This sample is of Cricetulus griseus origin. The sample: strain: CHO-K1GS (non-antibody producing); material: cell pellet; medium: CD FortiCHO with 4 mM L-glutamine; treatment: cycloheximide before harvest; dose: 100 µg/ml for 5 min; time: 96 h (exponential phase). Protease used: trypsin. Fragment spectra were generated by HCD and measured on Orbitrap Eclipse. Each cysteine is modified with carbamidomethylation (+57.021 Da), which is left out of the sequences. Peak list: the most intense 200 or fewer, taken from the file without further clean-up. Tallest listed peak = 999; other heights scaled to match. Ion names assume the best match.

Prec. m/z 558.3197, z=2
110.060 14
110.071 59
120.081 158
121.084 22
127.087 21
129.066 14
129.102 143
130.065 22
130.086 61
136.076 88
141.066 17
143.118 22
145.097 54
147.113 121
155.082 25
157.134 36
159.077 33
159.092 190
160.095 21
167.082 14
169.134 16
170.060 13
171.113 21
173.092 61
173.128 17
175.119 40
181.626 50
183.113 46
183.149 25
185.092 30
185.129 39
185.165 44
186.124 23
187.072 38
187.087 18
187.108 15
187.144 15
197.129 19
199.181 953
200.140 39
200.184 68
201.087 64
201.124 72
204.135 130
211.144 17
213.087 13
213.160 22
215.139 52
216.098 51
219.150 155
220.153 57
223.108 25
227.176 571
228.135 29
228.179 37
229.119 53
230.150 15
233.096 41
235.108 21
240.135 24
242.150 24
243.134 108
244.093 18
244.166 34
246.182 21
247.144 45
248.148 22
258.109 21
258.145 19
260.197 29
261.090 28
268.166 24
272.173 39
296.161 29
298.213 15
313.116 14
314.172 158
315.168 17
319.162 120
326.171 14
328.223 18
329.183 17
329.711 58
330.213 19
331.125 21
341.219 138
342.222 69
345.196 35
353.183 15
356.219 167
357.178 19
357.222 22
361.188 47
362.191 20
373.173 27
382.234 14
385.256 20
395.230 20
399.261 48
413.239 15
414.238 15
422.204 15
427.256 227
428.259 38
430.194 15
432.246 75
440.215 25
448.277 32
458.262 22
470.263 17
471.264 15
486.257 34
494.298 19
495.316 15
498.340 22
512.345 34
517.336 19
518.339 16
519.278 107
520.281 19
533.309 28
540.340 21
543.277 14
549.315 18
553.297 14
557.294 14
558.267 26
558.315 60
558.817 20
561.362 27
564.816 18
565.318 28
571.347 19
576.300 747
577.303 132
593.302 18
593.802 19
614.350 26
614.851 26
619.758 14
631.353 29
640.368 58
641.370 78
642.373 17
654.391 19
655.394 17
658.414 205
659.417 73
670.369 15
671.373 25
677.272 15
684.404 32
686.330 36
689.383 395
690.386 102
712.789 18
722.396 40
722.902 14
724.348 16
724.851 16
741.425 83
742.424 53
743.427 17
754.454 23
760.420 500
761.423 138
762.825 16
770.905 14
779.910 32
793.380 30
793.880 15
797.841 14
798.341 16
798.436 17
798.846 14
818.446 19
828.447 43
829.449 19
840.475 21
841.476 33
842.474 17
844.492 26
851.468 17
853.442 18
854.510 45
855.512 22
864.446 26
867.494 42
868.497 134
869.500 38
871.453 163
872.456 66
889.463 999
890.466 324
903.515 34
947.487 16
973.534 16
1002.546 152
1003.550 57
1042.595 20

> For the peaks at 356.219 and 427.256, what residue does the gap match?
The gap amounts to 71.037; the matching residue is alanine (A) at residue mass 71.037.

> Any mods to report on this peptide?
None.

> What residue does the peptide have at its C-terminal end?
Lysine, i.e. K.

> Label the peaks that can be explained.
147.113,y1 +K
204.135,y2 +G
319.162,y3 +D
432.246,y4 +L
519.278,y5 +S
576.300,y6 +G
689.383,y7 +I
345.196,y7^2
760.420,y8 +A
889.463,y9 +E
1002.546,y10 +L
227.176,b2 +LL
356.219,b3 +E
427.256,b4 +A
540.340,b5 +I
129.102,y1-H2O
130.086,y1-NH3
186.124,y2-H2O
187.108,y2-NH3
414.238,y4-H2O
671.373,y7-H2O
871.453,y9-H2O
199.181,a2
328.223,a3
399.261,a4
512.345,a5
549.315,precursor-H2O^2
143.118,int. IG-CO
157.134,int. AI-CO
171.113,int. IG
173.092,int. EA-CO
173.128,int. SL-CO
183.113,int. SL-H2O
185.129,int. AI
201.087,int. EA
201.124,int. SL
215.139,int. LE-CO
229.119,int. LD
240.135,int. IGS-H2O
242.150,int. AIG
243.134,int. LE
258.145,int. IGS
296.161,int. LEA-H2O
314.172,int. LEA
329.183,int. AIGS
373.173,int. GSLD
200.184,a2 M+1
228.179,b2 M+1
357.222,b3 M+1
428.259,b4 M+1
520.281,y5 M+1
577.303,y6 M+1
690.386,y7 M+1
761.423,y8 M+1
872.456,y9-H2O M+1
890.466,y9 M+1
1003.550,y10 M+1

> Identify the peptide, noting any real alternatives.
LLEAIGSLDGK
Conf.: 99%
Probable second peptide in the scan: EMLGGEIIPR [z=2] - y1 175.119, b2 261.090, y2 272.173, y3 385.256, y4 498.340, y6 684.404, y7 741.425, y8 854.510